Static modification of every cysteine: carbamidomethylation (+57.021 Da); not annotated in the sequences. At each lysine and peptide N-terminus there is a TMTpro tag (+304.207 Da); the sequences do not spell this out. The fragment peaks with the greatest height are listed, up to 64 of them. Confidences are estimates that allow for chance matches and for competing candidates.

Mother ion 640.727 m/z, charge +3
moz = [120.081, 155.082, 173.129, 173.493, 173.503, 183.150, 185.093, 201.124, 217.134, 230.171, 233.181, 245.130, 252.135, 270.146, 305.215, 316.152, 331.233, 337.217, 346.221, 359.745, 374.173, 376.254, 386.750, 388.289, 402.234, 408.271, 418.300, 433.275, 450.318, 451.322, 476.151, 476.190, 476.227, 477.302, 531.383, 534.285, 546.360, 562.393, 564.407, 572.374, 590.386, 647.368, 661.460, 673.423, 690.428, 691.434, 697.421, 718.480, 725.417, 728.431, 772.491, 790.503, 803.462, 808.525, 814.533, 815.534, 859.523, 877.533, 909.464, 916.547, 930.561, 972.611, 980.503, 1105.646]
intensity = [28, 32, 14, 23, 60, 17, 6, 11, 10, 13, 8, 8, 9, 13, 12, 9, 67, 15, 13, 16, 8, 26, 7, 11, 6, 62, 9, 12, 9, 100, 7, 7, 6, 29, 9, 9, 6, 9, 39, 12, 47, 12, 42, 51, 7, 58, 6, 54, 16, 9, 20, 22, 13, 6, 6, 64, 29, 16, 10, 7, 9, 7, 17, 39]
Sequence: ATLTVSLDPGPLK
Certainty: firm
Next best: none
Elemental formula: C75[13C]14H152N16[15N]4O25; Backbone bonds with an ion: 12 of 12; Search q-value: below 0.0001; Residues whose order the peaks leave open: none
Peak assignments: 155.08 -> int PG; 173.13 -> int TV-CO; 201.12 -> int TV; 252.14 -> int PGP; 305.22 -> cleaved tag; 316.15 -> int SLD; 331.23 -> y3²⁺; 359.75 -> y4²⁺; 376.25 -> b1; 408.27 -> y5²⁺; 451.32 -> y1; 477.30 -> b2; 562.39 -> a3; 564.41 -> y2; 572.37 -> b3-H2O; 590.39 -> b3; 661.46 -> y3; 673.42 -> b4-H2O; 691.43 -> b4; 718.48 -> y4; 772.49 -> b5-H2O; 790.50 -> b5; 815.53 -> y5; 859.52 -> b6-H2O; 877.53 -> b6; 930.56 -> y6; 972.61 -> b7-H2O; 1105.65 -> b8

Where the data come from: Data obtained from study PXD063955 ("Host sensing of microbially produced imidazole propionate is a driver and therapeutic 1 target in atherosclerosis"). Species of origin: Mus musculus. Proteolytic enzyme: trypsin. Peptides were fragmented with HCD and the spectra were recorded on Orbitrap Fusion.